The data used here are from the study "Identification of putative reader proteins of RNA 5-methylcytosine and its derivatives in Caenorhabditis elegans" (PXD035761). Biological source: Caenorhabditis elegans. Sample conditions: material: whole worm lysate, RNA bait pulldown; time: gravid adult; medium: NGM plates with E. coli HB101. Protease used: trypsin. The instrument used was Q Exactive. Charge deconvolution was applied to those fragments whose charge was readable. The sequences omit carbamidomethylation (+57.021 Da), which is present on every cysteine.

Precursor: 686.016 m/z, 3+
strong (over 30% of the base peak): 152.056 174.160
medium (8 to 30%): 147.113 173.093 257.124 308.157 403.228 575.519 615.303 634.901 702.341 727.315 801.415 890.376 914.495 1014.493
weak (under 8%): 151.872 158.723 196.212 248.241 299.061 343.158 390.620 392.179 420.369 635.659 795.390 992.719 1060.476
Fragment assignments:
- y1, 147.11
- y5, 403.23
- y7, 615.30
- y7 2+, 308.16
- y8, 702.34
- y9, 801.42
- y10, 914.50
- y8-NH3 2+, 343.16
- internal-AGGA, 257.12
Top hit: ESIPNWQTSVIVSPDAGGAK (confidence 90%)
Modifications: none
Monoisotopic mass: 2055.0273 Da
Bonds covered: 6 of 19
From protein: ribose-phosphate diphosphokinase (prps-1, Q6AHR3)
Residues: 284-303
Species: Caenorhabditis elegans
Measured neutral mass: 2055.026 Da
Residues the ladder does not order: E1-V10, P14-D15, A16-A19